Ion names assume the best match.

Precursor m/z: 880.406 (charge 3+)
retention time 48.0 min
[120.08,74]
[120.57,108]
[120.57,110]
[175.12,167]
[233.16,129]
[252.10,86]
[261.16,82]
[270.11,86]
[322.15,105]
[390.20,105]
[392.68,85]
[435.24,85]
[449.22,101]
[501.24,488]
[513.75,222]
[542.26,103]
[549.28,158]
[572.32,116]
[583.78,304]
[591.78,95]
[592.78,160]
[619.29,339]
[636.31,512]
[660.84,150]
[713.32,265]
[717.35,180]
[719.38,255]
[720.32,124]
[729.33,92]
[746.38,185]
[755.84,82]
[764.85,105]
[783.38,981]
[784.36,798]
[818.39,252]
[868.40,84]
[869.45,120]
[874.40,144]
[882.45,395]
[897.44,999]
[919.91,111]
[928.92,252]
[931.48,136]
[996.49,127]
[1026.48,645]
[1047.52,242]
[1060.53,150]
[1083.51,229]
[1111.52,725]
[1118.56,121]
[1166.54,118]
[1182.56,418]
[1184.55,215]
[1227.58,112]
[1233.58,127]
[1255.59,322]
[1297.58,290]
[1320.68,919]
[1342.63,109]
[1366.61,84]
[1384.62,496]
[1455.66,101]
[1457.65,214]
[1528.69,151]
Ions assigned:
b8	897.44
y6	783.38
b7	784.36
y9	1111.52
b9	1026.48
y5	636.31
y12	1384.62
b4	501.24
y10	1182.56
y7	882.45
b12	1255.59
b11-H2O++	583.78
y11	1297.58
b6	713.32
y6-CH4SO	719.38
b18++	928.92
y9-CH4SO	1047.52
b10	1083.51
b9++	513.75
b11	1184.55
b14	1457.65
y1	175.12
b11++	592.78
y4	549.28
b15	1528.69
prec-H2O+++	874.40
y8	996.49
y11-CH4SO	1233.58
b14-H2O++	720.32
y10-CH4SO	1118.56
a8	869.45
b11-H2O	1166.54
y5-CH4SO	572.32
b18-H2O++	919.91
b13	1342.63
y2	322.15
b15++	764.85
b10++	542.26
b8++	449.22
y13	1455.66
y10++	591.78
b14++	729.33
b7++	392.68
y3	435.24
y12-H2O	1366.61
b15-H2O++	755.84
Imm-F	120.08
Sequences that fit:
- RTQDPDAIEGTASDAN[Deamidated]NVFSNLM[Oxidation]R, probability 0.90
- RTQDPDAIEGTASDANN[Deamidated]VFSNLM[Oxidation]R, probability 0.10
The doubt is over which residue is modified.
PTMs: deamidation on N16 and oxidation on M23 | Elemental formula: C107H171N33O43S | Explained intensity: 79% | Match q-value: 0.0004 | Species: Caenorhabditis elegans | Neutral mass: 2638.196 Da | Residues whose order the peaks leave open: R1-D4, P5-D6

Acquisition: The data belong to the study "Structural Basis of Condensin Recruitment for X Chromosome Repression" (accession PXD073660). Organism(s): Caenorhabditis elegans. Experimental condition: treatment: BS3 cross-linking; dose: 0.5 mM BS3; extract: in-gel trypsin digest of cross-linked bands. Enzyme used for proteolysis: trypsin. Spectra were acquired on Orbitrap Ascend.